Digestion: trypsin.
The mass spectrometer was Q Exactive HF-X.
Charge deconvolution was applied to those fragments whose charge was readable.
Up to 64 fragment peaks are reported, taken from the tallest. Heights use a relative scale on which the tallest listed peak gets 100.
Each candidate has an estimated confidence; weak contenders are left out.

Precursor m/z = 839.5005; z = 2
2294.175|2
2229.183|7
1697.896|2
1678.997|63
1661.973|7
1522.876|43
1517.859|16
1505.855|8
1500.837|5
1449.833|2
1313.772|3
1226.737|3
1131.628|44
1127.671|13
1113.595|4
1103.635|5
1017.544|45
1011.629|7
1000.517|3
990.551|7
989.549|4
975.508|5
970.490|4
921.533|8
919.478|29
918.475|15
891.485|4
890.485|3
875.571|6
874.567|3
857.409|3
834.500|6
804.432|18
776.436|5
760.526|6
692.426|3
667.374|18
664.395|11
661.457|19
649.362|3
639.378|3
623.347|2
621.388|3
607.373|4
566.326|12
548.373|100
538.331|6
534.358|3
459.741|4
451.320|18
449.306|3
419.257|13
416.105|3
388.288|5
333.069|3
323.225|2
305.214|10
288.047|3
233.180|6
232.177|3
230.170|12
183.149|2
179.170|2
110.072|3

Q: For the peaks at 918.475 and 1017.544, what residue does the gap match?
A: Here the gap is 99.069, a match for valine (V) with its residue mass of 99.068.

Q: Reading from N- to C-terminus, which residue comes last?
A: Lysine, symbol K.

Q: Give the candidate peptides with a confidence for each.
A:
1. (tmtpro)-NFTHNVLPK(tmtpro), high, 99%

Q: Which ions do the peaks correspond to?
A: 110.072 immonium H, 305.214 whole tag, 419.257 b1, 451.320 y1, 459.741 b5++, 538.331 a2, 548.373 y2, 566.326 b2, 639.378 a3, 649.362 b3-H2O, 661.457 y3, 667.374 b3, 760.526 y4, 776.436 a4, 804.432 b4, 874.567 y5, 890.485 a5, 918.475 b5, 989.549 a6, 1000.517 b6-NH3, 1011.629 y6, 1017.544 b6, 1113.595 b7-NH3

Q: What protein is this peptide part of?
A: 1,4-alpha-glucan-branching enzyme-like isoform X1 (LOC103052779, A0A9F2R7C5), residues 201 to 209.

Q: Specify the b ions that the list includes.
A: b1, b2, b3, b4, b5 and b6.

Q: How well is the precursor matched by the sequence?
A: That is an error of +0.3 ppm, since the calculated m/z is 839.5002.